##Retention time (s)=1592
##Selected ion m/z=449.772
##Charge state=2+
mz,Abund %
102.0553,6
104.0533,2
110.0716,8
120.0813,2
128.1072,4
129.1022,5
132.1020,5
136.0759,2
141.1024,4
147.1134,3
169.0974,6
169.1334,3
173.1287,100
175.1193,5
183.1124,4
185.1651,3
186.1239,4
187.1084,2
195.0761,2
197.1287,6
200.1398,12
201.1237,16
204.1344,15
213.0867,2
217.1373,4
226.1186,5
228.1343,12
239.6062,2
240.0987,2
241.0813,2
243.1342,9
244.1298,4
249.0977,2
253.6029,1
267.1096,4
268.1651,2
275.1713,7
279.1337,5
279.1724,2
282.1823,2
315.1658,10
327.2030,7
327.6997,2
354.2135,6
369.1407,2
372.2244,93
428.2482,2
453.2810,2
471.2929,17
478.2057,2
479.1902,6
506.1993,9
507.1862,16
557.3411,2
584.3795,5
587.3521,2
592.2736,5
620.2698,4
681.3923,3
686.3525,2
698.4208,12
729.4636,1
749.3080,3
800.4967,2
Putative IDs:
1) SLNLVPAGK, high
Modified residues: none | Elemental formula: C40H71N11O12 | Share of listed intensity explained: 72%
Peak assignments:
mz,ion
129.10,y1-H2O
141.10,int. PA-CO
147.11,y1
169.10,int. PA
169.13,int. VP-CO
173.13,a2
183.11,b2-H2O
186.12,y2-H2O
187.11,y2-NH3
197.13,int. VP
200.14,int. LN-CO
201.12,b2
204.13,y2
226.12,int. PAG
228.13,int. LN
268.17,int. VPA
275.17,y3
315.17,b3
327.20,int. NLV
354.21,y4-H2O
372.22,y4
428.25,b4
471.29,y5
584.38,y6
681.39,y7-NH3
698.42,y7

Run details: The peptides come from proteins digested with trypsin. Note that the instrument was Q Exactive.